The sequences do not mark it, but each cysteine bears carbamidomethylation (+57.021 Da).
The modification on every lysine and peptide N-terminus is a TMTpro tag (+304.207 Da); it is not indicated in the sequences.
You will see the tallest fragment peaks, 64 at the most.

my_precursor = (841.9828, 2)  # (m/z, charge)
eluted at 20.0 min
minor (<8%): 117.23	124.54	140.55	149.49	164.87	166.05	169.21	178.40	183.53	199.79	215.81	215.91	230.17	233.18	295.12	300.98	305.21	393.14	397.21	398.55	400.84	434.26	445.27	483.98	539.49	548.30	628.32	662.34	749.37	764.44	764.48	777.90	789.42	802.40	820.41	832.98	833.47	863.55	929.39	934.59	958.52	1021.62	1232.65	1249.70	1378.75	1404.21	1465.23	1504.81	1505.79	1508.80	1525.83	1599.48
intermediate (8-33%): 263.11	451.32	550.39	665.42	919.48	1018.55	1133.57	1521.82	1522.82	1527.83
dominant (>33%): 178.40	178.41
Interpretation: ENNSAVVDVK (high)
PTMs: only the fixed ones
Molecular formula: C60[13C]14H125N15[15N]4O24
Backbone bonds with an ion: 9 of 9
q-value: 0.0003
From protein: Centrosomal protein of 192 kDa (CEP192, Q8TEP8)
Position in protein: 871-880
Observed mass: 1681.951 Da
Residues whose order the peaks leave open: none
Fragment ions:
y1 +K: 451.32
y2 +V: 550.39
y3 +D: 665.42
y4 +V: 764.48
y5 +V: 863.55
y6 +A: 934.59
y7 +S: 1021.62
y9 +NN: 1249.70
b1 +E: 434.26
b2 +N: 548.30
b3 +N: 662.34
b4 +S: 749.37
b5 +A: 820.41
b6 +V: 919.48
b7 +V: 1018.55
b8 +D: 1133.57
b9 +V: 1232.65
b5-18: 802.40
precursor-18^2: 832.98
precursor-17^2: 833.47
tag ion: 305.21

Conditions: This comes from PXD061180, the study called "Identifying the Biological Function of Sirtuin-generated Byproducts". Organism(s): Homo sapiens. Sample details: strain: HCT116; material: cell lysate; extract: soluble fraction after 48-58 °C heat gradient; multiplexed treatments: water control, O-acetyl-ADP-ribose, ADP-ribose, nicotinamide, NAD, AMP (1 mM each). The proteins underwent trypsin digestion. Fragment spectra were generated by HCD and measured on Orbitrap Fusion Lumos.